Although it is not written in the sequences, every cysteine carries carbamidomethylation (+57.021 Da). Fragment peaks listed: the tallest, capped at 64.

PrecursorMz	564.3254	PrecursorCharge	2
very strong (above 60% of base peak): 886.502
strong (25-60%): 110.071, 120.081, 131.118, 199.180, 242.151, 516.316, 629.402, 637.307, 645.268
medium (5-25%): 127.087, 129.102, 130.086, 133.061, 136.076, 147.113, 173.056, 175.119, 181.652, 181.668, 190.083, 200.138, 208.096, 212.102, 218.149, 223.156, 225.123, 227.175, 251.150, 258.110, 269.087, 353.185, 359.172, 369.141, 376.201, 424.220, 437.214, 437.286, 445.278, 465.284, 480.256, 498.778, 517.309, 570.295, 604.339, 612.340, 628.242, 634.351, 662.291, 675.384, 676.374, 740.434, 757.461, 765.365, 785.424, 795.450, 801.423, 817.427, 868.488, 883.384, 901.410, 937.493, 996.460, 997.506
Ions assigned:
* 147.113 = y1
* 218.149 = y2
* 445.278 = y4
* 516.316 = y5
* 629.402 = y6
* 757.461 = y7
* 886.502 = y8
* 242.151 = b2
* 612.340 = b5
* 129.102 = y1-H2O
* 130.086 = y1-NH3
* 740.434 = y7-NH3
* 868.488 = y8-H2O
* 498.778 = y9-H2O 2+
* 225.123 = b2-NH3
* 353.185 = b3-H2O
Peptide: LQEQLAQVAK, probability 0.99
Chemical formula: C49H86N14O16
Calculated mass: 1126.6346 Da
From protein: Phospho-2-dehydro-3-deoxyheptonate aldolase AroG (aroG, O53512)

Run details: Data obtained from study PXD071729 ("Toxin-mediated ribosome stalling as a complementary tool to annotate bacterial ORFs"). Taxonomy: Mycobacterium tuberculosis H37Rv. The enzyme used for digestion was trypsin. The mass spectrometer was Orbitrap Eclipse.